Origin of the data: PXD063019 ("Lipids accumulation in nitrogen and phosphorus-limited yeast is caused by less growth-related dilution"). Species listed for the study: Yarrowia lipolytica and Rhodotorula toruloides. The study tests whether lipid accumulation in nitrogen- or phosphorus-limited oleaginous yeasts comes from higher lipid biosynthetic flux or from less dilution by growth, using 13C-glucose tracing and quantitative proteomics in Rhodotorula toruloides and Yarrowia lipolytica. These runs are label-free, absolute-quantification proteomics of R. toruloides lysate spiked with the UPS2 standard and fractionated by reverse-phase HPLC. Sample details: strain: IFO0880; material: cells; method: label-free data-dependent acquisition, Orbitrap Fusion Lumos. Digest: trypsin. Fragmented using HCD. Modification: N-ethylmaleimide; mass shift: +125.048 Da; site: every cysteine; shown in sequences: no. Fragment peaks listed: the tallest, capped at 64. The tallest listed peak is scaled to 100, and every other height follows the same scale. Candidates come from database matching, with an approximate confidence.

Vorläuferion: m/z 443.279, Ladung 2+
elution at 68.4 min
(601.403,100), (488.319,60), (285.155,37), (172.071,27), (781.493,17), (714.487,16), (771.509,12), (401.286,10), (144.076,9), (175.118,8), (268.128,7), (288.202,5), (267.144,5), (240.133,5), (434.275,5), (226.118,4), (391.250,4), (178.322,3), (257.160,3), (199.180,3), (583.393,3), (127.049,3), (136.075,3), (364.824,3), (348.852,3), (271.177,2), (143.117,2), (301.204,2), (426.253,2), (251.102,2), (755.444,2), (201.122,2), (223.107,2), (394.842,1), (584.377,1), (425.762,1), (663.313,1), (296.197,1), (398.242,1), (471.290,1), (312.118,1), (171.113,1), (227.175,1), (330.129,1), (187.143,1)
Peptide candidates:
  NGLLSIIR, firm
Modifications: none
Cleavages seen: 7 of 7
Neutral mass: 884.543 Da
Peak labels:
- int(GL-CO), 143.117
- a2+, 144.076
- int(GL), 171.113
- b2+, 172.071
- y1+, 175.118
- int(LL-CO), 199.180
- int(LS), 201.122
- int(LL), 227.175
- a3+, 257.160
- b3-H2O+, 267.144
- b3-NH3+, 268.128
- y2-NH3+, 271.177
- b3+, 285.155
- y2+, 288.202
- y5++, 301.204
- b4+, 398.242
- y3+, 401.286
- precursor-H2O++, 434.275
- y4-NH3+, 471.290
- y4+, 488.319
- y5-H2O+, 583.393
- y5-NH3+, 584.377
- y5+, 601.403
- y6+, 714.487
- y7+, 771.509